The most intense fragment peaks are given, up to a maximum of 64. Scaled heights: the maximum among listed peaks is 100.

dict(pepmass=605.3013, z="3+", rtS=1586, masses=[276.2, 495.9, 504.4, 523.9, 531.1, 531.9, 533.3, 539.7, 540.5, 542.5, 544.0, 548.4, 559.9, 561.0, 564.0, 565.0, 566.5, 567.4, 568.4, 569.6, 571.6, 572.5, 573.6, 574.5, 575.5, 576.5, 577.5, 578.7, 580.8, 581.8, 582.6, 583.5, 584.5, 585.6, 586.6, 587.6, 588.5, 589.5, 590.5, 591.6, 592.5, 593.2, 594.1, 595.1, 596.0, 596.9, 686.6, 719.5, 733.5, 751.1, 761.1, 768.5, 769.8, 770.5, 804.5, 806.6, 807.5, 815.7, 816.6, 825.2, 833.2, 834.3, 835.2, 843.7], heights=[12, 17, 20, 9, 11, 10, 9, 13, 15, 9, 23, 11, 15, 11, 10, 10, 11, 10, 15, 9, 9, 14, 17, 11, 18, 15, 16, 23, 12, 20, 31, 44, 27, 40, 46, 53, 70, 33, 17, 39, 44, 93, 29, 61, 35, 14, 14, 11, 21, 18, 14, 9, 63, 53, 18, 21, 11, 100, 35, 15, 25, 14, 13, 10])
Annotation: 276.2: y2 | 533.3: y4 | 719.5: y6 | 559.9: y10 2+ | 686.6: y12 2+ | 751.1: y13 2+ | 815.7: y14 2+ | 548.4: b10 2+ | 769.8: b14 2+
Putative peptide: ALEERPAQAEGEKEEK (prob. 99%)
Theoretical neutral mass: 1812.8854 Da
Matched intensity: 16%
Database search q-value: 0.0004
Measured neutral mass: 1812.882 Da
Residues whose order the peaks leave open: A1-L2, R5-P6, A7-E10, G11-E12, K13-E14, E15-K16

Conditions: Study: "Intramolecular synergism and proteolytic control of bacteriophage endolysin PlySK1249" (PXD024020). Organisms in this study: Streptococcus agalactiae FSL S3-026 and Streptococcus dysgalactiae subsp. equisimilis SK1249. Proteins were cut into peptides with trypsin. Fragment tolerance: 0.5 m/z.